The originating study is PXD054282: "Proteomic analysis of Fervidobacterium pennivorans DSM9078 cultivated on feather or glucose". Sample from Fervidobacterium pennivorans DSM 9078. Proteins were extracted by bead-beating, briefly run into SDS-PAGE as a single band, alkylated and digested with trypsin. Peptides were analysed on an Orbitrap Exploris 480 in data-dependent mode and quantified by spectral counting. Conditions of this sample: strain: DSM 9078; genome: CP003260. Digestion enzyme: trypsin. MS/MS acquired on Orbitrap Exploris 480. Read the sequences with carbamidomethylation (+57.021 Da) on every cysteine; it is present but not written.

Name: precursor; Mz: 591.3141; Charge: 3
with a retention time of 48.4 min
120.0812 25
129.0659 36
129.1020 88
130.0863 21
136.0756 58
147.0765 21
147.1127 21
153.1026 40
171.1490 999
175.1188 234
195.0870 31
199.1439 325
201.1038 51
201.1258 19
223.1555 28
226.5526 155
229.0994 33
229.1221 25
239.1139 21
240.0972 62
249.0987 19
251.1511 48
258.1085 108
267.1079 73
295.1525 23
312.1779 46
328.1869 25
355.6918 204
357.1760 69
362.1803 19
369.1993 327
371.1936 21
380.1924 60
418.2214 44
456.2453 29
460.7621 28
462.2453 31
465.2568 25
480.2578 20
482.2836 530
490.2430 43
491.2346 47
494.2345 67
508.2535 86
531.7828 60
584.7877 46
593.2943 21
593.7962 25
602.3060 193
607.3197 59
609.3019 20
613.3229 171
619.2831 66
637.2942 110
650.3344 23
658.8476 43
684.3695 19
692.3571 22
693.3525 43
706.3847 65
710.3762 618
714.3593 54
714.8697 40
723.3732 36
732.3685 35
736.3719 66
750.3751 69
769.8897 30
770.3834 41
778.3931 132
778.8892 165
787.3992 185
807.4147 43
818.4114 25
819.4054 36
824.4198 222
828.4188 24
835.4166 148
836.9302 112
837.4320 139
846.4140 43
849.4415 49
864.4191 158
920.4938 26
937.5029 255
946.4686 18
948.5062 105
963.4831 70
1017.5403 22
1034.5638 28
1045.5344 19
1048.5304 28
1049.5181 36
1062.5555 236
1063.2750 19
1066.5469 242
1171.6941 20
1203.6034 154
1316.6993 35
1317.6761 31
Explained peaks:
- a2+, 171.1490
- y6+, 710.3762
- y4+, 482.2836
- y3+, 369.1993
- b2+, 199.1439
- y8+, 937.5029
- y9+, 1066.5469
- b9+, 1062.5555
- y1+, 175.1188
- y7+, 824.4198
- y6++, 355.6918
- y10++, 602.3060
- y13++, 787.3992
- y5+, 613.3229
- y13-NH3++, 778.8892
- y10+, 1203.6034
- y14++ iso1, 837.4320
- y13-H2O++, 778.3931
- y14++, 836.9302
- int. EQ, 258.1085
- b8+, 948.5062
- int. EQLH, 508.2535
- int. HE, 267.1079
- int. VEQ, 357.1760
- int. HELN, 494.2345
- b6+, 706.3847
- int. EQ-H2O, 240.0972
- int. LHE, 380.1924
- b9++, 531.7828
- y12-NH3++, 714.3593
- int. PM-CO, 201.1038
- int. LH, 251.1511
- y2+, 312.1779
- b7++, 418.2214
- y11++, 658.8476
- y6-NH3+, 693.3525
- y9-NH3+, 1049.5181
- y11+, 1316.6993
- int. PM, 229.0994
- int. GH, 195.0870
- b4+, 456.2453
- y9-H2O+, 1048.5304
- a9+, 1034.5638
- int. LH-CO, 223.1555
- b3+, 328.1869
- y4-NH3+, 465.2568
- b7-NH3+, 818.4114
- y10-NH3++, 593.7962
- y14-NH3++, 828.4188
- y11-NH3++, 650.3344
- y2-NH3+, 295.1525
- int. EQL, 371.1936
- int. HE-CO, 239.1139
- int. HE-H2O, 249.0987
- int. LHE-H2O, 362.1803
- b9-NH3+, 1045.5344
Suggested sequence: VVEQLHELNPMLGHR
Confidence in the match: very high, 99%
Matched intensity: 78% | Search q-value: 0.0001 | Source protein: Pyruvate, phosphate dikinase (Ferpe_0884, H9UBV4) | Position in protein: 657-671 | Protein's organism: Fervidobacterium pennivorans